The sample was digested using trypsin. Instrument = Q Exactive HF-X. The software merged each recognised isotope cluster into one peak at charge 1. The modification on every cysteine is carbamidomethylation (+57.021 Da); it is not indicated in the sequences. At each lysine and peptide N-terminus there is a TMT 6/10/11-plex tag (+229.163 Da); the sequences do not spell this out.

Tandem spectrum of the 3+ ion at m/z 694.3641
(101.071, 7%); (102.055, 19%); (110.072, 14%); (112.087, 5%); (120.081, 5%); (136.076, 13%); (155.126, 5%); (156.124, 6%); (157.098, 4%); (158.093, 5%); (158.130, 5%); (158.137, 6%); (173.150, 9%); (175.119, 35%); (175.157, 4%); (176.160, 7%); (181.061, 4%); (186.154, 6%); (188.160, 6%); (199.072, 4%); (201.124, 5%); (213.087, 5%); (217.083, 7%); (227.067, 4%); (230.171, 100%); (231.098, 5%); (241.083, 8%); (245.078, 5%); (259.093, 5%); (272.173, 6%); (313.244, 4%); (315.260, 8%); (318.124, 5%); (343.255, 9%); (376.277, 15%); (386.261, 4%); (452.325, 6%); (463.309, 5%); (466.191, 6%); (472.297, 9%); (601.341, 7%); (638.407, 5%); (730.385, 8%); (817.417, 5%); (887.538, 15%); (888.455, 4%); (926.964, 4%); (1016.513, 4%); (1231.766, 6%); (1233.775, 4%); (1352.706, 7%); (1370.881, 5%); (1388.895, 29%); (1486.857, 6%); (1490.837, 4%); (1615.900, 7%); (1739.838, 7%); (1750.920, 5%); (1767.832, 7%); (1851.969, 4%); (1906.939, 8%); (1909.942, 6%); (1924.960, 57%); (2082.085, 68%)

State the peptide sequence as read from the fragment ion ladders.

Precursor (3+) at m/z 694.3641: neutral mass 2080.070 Da.

The b ions, taken from the N-terminus, build up from a proton (1.007):
b1 343.255: +342.248 = L/I with the terminal +229.16
b2 472.297: +129.042 = E
b3 601.341: +129.044 = E
b4 730.385: +129.044 = E
b5 817.417: +87.032 = S
b6 888.455: +71.038 = A
b7 1016.513: +128.058 = Q
b9 1486.857: +470.344 = a gap that could be K(+229.16) + L/I
b10 1615.900: +129.043 = E
(MH+ - H2O) less the final b ion: 447.17 = a stretch of undetermined residues

That gives LEEESAQ<gap 470.344>E<gap 447.17>; these steps do not settle the rest. I and L are not distinguished.

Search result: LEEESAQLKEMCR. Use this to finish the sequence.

LK[TMT6plex] weighs 470.342, for the gap of 470.344.
MC[Carbamidomethyl]R weighs 447.172, for the gap of 447.17.
Its calculated mass is 2080.070 Da, and the precursor gives 2080.070.

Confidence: high
Fragment ions:
- imm. Q, 101.071
- imm. E, 102.055
- imm. R-17, 112.087
- y1-17, 158.093
- y1, 175.119
- tag ion, 230.171
- a1, 315.260
- y2-17, 318.124
- b1, 343.255
- y3, 466.191
- b2, 472.297
- b3, 601.341
- b4, 730.385
- b5, 817.417
- b6, 888.455
- b7, 1016.513
- b9, 1486.857
- b10, 1615.900